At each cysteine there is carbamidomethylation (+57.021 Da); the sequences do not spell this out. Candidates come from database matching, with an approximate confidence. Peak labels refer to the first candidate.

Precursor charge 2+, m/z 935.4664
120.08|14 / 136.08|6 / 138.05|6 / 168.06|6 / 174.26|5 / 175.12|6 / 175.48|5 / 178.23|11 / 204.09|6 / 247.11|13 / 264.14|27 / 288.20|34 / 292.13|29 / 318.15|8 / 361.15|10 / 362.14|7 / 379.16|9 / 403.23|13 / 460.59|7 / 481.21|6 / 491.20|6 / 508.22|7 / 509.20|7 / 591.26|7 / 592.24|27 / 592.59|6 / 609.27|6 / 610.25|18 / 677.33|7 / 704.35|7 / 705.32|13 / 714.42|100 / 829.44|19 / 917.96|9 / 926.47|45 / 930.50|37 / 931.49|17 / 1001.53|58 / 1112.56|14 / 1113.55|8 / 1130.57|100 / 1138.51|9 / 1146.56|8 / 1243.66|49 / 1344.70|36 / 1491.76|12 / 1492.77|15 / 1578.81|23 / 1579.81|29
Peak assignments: 175.12 (y(1)), 288.20 (y(2)), 403.23 (y(3)), 714.42 (y(6)), 829.44 (y(7)), 1001.53 (y(9)), 1130.57 (y(10)), 1243.66 (y(11)), 1344.70 (y(12)), 1491.76 (y(13)), 1578.81 (y(14)), 292.13 (b(2)), 379.16 (b(3)), 1112.56 (y(10)-H2O), 1113.55 (y(10)-NH3), 361.15 (b(3)-H2O), 362.14 (b(3)-NH3), 508.22 (b(4)-H2O), 509.20 (b(4)-NH3), 609.27 (b(5)-H2O), 610.25 (b(5)-NH3), 1138.51 (b(10)-H2O), 264.14 (a(2)), 926.47 (prec-H2O^2), 120.08 (imm(F)), 136.08 (imm(Y)), 1492.77 (y(13)+i), 1579.81 (y(14)+i)
First choice: QYSFTIEATDPTIDLR
Match probability: 99%
Competing matches: -
PTMs: none; Elemental formula: C83H128N20O29; Theoretical neutral mass: 1868.9156 Da; Mass error: +1.4 ppm; Share of listed intensity explained: 77%; Cleavages seen: 11 of 15; Precursor neutral mass: 1868.918 Da; Order taken from the database: Q1-Y2, A8-T9, P11-I13

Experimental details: The peptides result from digestion with trypsin. For these measurements the instrument was Orbitrap Fusion Lumos and fragmentation was done by HCD.